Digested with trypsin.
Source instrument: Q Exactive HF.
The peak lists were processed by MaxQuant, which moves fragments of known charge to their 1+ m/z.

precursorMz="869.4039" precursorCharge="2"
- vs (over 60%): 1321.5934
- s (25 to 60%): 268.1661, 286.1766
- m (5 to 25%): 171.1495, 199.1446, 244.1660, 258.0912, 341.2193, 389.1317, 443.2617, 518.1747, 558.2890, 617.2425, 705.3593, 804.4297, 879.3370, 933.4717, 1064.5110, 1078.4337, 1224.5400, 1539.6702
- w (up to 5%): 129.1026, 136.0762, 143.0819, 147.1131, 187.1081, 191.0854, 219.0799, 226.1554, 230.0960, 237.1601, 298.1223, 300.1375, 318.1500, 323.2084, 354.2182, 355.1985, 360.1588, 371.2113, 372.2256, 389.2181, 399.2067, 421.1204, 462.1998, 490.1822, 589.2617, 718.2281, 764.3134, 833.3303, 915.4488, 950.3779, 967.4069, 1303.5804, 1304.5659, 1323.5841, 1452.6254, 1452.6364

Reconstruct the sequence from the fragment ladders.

Precursor (2+) at m/z 869.4039: neutral mass 1736.793 Da.

y series, C-terminal residue first, counted from water plus a proton (19.018):
y1 147.1131: +128.0953 = K
y2 244.1660: +97.0529 = P
y3 372.2256: +128.0596 = Q
y4 443.2617: +71.0361 = A
y5 558.2890: +115.0273 = D
y6 705.3593: +147.0703 = F
y7 804.4297: +99.0704 = V
y8 933.4717: +129.0420 = E
y9 1064.5110: +131.0393 = M
y10 1224.5400: +160.0290 = C(+57.02)
y11 1321.5934: +97.0534 = P
y12 1452.6364: +131.0430 = M
y13 1539.6702: +87.0338 = S
From the final y ion to the full peptide (MH+): 198.13 = a mass that would fit V + V

We read the b series from the N-terminus, starting from a proton (1.007):
b2 199.1446: +198.1373 = a mass that would fit V + V
b3 286.1766: +87.0320 = S

These steps get as far as [198.1373]SMPC[Carbamidomethyl]MEVFDAQPK, leaving the gaps open.

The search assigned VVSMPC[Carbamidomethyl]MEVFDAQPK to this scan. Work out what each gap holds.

Gap 198.1373 -> VV (198.137)
The whole peptide comes to 1736.794 Da, against 1736.793 measured.

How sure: firm
Peak assignments: 1321.5934 -> y(11), 286.1766 -> b(3), 268.1661 -> b(3)-H2O, 199.1446 -> b(2), 244.1660 -> y(2), 171.1495 -> a(2), 258.0912 -> PC[Carbamidomethyl] internal, 1064.5110 -> y(9), 518.1747 -> PC[Carbamidomethyl]ME internal, 705.3593 -> y(6), 443.2617 -> y(4), 1224.5400 -> y(10), 933.4717 -> y(8), 1539.6702 -> y(13), 617.2425 -> PC[Carbamidomethyl]MEV internal, 804.4297 -> y(7), 389.1317 -> MPC[Carbamidomethyl] internal, 558.2890 -> y(5), 230.0960 -> PC[Carbamidomethyl]-CO internal, 1452.6364 -> y(12), 764.3134 -> PC[Carbamidomethyl]MEVF internal, 191.0854 -> SM-CO internal, 355.1985 -> y(3)-NH3, 399.2067 -> b(4)-H2O, 129.1026 -> y(1)-H2O, 226.1554 -> y(2)-H2O, 372.2256 -> y(3), 147.1131 -> y(1), 187.1081 -> VS internal, 1304.5659 -> y(11)-NH3, 219.0799 -> SM internal, 421.1204 -> C[Carbamidomethyl]ME internal, 300.1375 -> VSM-H2O internal, 318.1500 -> VSM internal, 462.1998 -> FDAQ internal, 1303.5804 -> y(11)-H2O, 360.1588 -> MEV internal